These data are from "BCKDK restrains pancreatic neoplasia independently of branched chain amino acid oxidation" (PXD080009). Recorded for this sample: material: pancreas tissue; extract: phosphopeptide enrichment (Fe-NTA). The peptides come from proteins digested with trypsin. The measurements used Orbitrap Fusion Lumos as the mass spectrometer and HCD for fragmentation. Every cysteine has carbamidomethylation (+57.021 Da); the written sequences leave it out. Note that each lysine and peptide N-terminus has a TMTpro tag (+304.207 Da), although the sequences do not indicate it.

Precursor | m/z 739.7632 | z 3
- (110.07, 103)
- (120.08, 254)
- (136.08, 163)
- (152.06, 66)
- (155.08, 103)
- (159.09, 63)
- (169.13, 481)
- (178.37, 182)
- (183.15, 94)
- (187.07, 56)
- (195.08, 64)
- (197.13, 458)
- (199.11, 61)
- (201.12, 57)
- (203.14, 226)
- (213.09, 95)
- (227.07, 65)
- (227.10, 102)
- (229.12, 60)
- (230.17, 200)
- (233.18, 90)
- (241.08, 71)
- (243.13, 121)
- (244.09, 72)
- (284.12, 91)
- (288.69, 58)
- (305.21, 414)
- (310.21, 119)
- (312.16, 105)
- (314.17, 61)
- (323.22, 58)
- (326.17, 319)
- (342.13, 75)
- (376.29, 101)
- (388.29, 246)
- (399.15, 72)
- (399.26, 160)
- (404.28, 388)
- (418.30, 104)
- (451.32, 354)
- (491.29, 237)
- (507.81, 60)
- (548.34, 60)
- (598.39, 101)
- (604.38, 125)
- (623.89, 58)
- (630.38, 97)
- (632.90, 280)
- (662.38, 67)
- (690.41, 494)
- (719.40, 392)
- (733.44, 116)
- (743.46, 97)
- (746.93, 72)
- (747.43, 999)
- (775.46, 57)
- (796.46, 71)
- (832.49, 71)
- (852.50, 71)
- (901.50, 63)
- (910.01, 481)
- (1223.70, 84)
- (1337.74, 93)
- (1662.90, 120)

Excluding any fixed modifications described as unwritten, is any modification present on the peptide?
No, nothing to report.

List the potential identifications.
{"WLDLKDNPLDPVLA": "99%"}

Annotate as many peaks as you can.
  203.14 y2
  399.26 y4
  491.29 b1
  604.38 b2
  719.40 b3
  832.49 b4
  632.90 b5++
  690.41 b6++
  747.43 b7++
  852.50 b9++
  910.01 b10++
  623.89 b5-H2O++
  901.50 b10-NH3++
  310.21 PVL internal
  312.16 DPV internal
  326.17 PLD internal
  662.38 KDN internal
  775.46 LKDN internal
  159.09 imm(W)
  305.21 intact tag